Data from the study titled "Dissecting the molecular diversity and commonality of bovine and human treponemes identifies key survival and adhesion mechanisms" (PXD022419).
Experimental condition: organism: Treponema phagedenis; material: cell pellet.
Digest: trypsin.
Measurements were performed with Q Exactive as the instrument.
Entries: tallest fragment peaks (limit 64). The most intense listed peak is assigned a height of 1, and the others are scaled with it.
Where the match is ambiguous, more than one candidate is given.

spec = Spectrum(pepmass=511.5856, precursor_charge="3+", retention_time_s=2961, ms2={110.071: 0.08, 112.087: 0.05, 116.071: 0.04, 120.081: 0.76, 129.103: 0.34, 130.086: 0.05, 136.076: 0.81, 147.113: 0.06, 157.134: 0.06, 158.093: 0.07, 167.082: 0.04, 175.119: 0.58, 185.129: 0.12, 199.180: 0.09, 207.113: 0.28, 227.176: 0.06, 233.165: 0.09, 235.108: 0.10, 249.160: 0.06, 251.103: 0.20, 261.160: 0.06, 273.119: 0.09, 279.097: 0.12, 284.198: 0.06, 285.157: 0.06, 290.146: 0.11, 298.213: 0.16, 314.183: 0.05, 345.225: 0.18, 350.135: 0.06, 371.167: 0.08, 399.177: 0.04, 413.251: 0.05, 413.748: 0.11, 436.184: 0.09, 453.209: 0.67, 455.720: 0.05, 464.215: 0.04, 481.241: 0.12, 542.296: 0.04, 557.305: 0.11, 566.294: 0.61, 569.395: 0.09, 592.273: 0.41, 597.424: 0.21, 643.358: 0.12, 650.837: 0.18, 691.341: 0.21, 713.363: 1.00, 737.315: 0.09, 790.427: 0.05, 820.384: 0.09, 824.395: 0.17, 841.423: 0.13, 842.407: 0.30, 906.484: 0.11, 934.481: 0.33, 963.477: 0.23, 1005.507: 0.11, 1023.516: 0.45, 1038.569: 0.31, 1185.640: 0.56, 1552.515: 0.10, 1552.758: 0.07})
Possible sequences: {"DYKGQVEFLYDR": 0.99}
Modifications: none
Calculated mass: 1531.7307 Da
From protein: Arginine deiminase (arcA, A0AAE6IX00)
Residues: 197-208
Order not fixed by the main ion series: D1-Y2, K3-G4
Ion assignments:
ion	m/z
imm R-NH3	112.09
imm F	120.08
imm Y	136.08
y(1)-NH3+	158.09
y(1)+	175.12
internal-FL-CO	233.17
a(2)+	251.10
internal-FL	261.16
y(2)-NH3+	273.12
b(2)+	279.10
internal-GQV	285.16
y(2)+	290.15
internal-KGQ	314.18
internal-KGQV	413.25
y(3)-NH3+	436.18
y(3)+	453.21
b(4)+	464.22
y(4)+	566.29
b(5)+	592.27
b(6)+	691.34
y(5)+	713.36
b(7)+	820.38
y(6)-H2O+	824.40
y(6)+	842.41
Probably co-isolated: AYDFPDRIPDAVR/3 at m/z 512.26, with b(2)+ 235.11, y(3)+ 345.23, b(3)+ 350.14, y(5)+ 557.31, y(9)+ 1038.57, y(10)+ 1185.64